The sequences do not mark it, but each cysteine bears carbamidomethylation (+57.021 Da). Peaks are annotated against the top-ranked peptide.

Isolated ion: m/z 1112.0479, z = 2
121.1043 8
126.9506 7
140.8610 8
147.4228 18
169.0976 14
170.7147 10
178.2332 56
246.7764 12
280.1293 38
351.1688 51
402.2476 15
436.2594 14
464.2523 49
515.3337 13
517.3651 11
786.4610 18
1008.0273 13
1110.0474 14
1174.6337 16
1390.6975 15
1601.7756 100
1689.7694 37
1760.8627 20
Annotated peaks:
ion	m/z
y15	1601.7756
b4	351.1688
b5	464.2523
b3	280.1293
y7	786.4610
y3	402.2476
a5	436.2594
int(AP)	169.0976
y4	515.3337
Assignment: (pyro)-QAPAIASPDTDTASQAAEILNR
Confidence: 90%
Next best: none found
Modifications: cyclisation to pyroglutamate on the N-terminus
Formula: C93H151N27O36
Precursor error: -0.1 ppm
Explained intensity: 56%
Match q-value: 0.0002
Protein match: RING-type E3 ubiquitin transferase (LOC113504533, A0A7E5WPM6)
Protein positions: 386-407
Observed mass: 2222.081 Da
Residues the ladder does not order: Q1-P3, A6-S7, P8-Q15, A16-E18, L20-R22

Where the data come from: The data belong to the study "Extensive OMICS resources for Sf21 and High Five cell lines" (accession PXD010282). The study covers Spodoptera frugiperda and Trichoplusia ni. Sample conditions: strain: High Five; material: cells; extract: tryptic peptides, high pH reversed-phase prefractionated; method: MaxQuant Andromeda peak list, HCD FTMS. The digest was prepared with trypsin. Multiply charged fragments may be listed at their singly charged m/z, since the data were charge-deconvoluted.